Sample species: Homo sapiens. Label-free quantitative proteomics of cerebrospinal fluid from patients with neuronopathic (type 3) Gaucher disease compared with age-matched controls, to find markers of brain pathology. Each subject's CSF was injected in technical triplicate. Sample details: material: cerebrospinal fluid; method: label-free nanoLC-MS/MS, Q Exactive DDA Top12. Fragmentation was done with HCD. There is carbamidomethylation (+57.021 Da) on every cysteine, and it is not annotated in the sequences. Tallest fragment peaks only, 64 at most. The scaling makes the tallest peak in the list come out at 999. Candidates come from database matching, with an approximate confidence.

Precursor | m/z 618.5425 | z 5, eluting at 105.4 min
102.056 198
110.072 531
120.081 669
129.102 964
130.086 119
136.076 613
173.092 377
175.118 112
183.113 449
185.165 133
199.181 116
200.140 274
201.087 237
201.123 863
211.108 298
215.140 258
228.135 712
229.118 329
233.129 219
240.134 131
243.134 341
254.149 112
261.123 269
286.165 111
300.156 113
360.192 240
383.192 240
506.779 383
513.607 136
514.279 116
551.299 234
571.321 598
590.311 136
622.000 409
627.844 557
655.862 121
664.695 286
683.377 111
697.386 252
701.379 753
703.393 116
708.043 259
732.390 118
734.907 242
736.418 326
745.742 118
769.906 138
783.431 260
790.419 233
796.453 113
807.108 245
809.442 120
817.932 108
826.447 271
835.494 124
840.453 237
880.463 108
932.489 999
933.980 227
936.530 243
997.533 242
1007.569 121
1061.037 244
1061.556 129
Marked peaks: [(102.056, "E immonium"), (110.072, "H immonium"), (120.081, "F immonium"), (175.118, "y1"), (200.140, "a2"), (211.108, "b2-NH3"), (228.135, "b2"), (506.779, "y9++"), (513.607, "y13+++"), (551.299, "y14+++"), (622.000, "y16+++"), (627.844, "y11++"), (664.695, "y17+++"), (701.379, "y12++"), (769.906, "y13++"), (817.932, "y14-NH3++"), (826.447, "y14++"), (840.453, "y22+++"), (932.489, "y16++")]
Possible sequences:
- LNLEVTALIEKPDIHFLEPLESGRPTR at M+1, probability 0.90
Monoisotopic mass: 3086.6764 Da | Share of listed intensity explained: 40% | Observed mass: 3087.676 Da (M+1 peak) | Order not fixed by the main ion series: L1-N2, L3-V5, T6-E10, P12-D13, L17-E18, P19-T26